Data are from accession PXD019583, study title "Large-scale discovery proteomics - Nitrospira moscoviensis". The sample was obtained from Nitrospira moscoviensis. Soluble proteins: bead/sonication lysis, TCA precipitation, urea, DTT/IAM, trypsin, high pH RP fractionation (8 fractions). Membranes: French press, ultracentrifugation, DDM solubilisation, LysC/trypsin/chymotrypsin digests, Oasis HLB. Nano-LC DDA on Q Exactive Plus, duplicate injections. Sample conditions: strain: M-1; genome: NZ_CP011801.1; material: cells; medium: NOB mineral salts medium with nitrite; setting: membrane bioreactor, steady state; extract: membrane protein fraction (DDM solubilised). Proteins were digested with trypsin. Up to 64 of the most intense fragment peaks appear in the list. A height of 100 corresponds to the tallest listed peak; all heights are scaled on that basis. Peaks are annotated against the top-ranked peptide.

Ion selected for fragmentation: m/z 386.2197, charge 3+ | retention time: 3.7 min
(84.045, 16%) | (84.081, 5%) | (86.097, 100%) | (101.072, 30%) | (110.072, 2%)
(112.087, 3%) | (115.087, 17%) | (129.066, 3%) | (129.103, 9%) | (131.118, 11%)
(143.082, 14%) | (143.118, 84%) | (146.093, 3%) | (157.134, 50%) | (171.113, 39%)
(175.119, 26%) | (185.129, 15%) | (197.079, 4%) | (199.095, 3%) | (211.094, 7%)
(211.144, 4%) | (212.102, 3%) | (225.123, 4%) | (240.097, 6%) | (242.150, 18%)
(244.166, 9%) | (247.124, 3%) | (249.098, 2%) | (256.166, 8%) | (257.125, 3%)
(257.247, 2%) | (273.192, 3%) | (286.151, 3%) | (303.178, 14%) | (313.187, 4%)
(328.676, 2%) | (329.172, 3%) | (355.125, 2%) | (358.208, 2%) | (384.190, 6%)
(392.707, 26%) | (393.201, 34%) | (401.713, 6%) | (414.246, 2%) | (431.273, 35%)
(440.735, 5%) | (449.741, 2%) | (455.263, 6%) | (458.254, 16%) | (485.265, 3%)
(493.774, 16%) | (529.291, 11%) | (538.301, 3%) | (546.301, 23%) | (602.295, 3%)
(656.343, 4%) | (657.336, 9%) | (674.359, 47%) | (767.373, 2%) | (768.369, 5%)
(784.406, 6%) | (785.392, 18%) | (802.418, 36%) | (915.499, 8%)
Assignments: y(1) 175.12 | y(2) 303.18 | y(3) 431.27 | y(4) 546.30 | y(5) 674.36 | y(6) 802.42 | y(6)++ 401.71 | y(7) 915.50 | y(7)++ 458.25 | y(8)++ 493.77 | y(9)++ 529.29 | b(2) 171.11 | b(3) 242.15 | y(2)-NH3 286.15 | y(3)-NH3 414.25 | y(5)-H2O 656.34 | y(5)-NH3 657.34 | y(5)-H2O++ 328.68 | y(5)-NH3++ 329.17 | y(6)-H2O 784.41 | y(6)-NH3 785.39 | y(6)-H2O++ 392.71 | y(6)-NH3++ 393.20 | y(7)-NH3++ 449.74 | y(8)-NH3++ 485.27 | a(2) 143.12 | int. AA-CO 115.09 | int. AA 143.08 | int. AL-CO 157.13 | int. AL 185.13 | int. AAL 256.17 | int. QQ 257.13 | int. ALQ 313.19 | Imm-Q-NH3 84.05 | Imm-K-NH3 84.08 | Imm-L/I 86.10 | Imm-Q 101.07 | Imm-R-NH3 112.09
Candidates, best first:
  VAALQQDKQR 99%
Modified residues: none | Chemical formula: C48H85N17O16 | Precursor error: +1.1 ppm | Explained intensity: 87% | Bonds covered: 9 of 9 | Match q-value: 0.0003 | Residues whose order the peaks leave open: none